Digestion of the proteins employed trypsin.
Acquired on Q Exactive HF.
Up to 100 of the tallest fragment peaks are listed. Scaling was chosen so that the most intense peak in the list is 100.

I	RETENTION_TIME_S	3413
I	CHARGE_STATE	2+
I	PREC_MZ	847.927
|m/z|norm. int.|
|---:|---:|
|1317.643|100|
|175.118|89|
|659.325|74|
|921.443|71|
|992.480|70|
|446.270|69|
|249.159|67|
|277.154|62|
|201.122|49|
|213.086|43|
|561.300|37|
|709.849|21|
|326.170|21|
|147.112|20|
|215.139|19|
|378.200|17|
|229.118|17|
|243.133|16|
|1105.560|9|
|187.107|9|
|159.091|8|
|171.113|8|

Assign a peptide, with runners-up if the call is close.
LYTPDLASC(+57.02)LDGITR, confident

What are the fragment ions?
171.11 = internal GI | 175.12 = y1 | 201.12 = internal DL-CO | 213.09 = internal PD | 215.14 = internal IT | 229.12 = internal DL | 249.16 = a2 | 277.15 = b2 | 326.17 = internal PDL | 378.20 = b3 | 446.27 = y4 | 561.30 = y5 | 659.33 = y12^2+ | 709.85 = y13^2+ | 921.44 = y8 | 992.48 = y9 | 1105.56 = y10 | 1317.64 = y12

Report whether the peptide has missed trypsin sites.
None were missed.

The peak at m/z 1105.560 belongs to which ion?
The signal at m/z 1105.560 is annotated y10: the last 10 residues (LASCLDGITR), charge 1+.

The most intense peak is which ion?
Peak at m/z 1317.643, assigned y12: the last 12 residues (PDLASCLDGITR), charge 1+.